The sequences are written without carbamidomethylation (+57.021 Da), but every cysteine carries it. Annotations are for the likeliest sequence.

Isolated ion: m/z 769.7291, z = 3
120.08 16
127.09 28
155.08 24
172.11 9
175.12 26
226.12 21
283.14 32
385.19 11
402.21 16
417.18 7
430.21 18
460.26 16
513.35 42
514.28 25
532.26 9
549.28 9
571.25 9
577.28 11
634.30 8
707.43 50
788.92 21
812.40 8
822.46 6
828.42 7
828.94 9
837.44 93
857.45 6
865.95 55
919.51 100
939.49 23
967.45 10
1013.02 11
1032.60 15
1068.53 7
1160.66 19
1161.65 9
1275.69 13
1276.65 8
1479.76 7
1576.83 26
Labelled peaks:
mz,ion
919.51,y8
837.44,y15²⁺
865.95,y16²⁺
707.43,y6
513.35,y4
283.14,b3
127.09,a2
1576.83,y14
175.12,y1
155.08,b2
939.49,y17²⁺
788.92,y14²⁺
226.12,int PQ
1160.66,y10
430.21,b4
402.21,a4
120.08,imm F
460.26,y8²⁺
1032.60,y9
1275.69,y11
1013.02,y18²⁺
577.28,b5
549.28,a5
634.30,b6
417.18,int PGFD
1068.53,y19-NH3²⁺
822.46,y7
Sequences that fit:
  GPQFFGPPGFDQLPDGHPLKR (firm, 99%)
Elemental formula: C108H155N29O28
Calculated monoisotopic mass: 2306.1596 Da
Precursor mass error: +2.5 ppm
Matched intensity: 85%
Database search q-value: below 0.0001
Source protein: Probable periplasmic serine endoprotease DegP-like (htrA, P0C114)
Residues: 80-100
Protein's organism: Brucella abortus
Measured neutral mass: 2306.165 Da
Stretches of unproven order: G1-P2, P8-F10, G16-H17, P18-K20

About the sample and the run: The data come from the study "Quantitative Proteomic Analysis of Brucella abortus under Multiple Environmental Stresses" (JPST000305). Sample from Brucella abortus. Brucella abortus was exposed for 3 h to seven single stresses (serum, nutrient starvation, acid/heat/salt/osmotic, peroxide/nitric oxide, oxygen deficiency, iron limitation, polymyxin B) and a combined multi-stress, then compared with a control grown in tryptic soy broth. Label-free proteomics quantified the proteome changes, with two biological and two technical replicates per condition. Recorded for this sample: strain: 104-M; material: cells. The proteins were cleaved with trypsin. Measured on Q Exactive.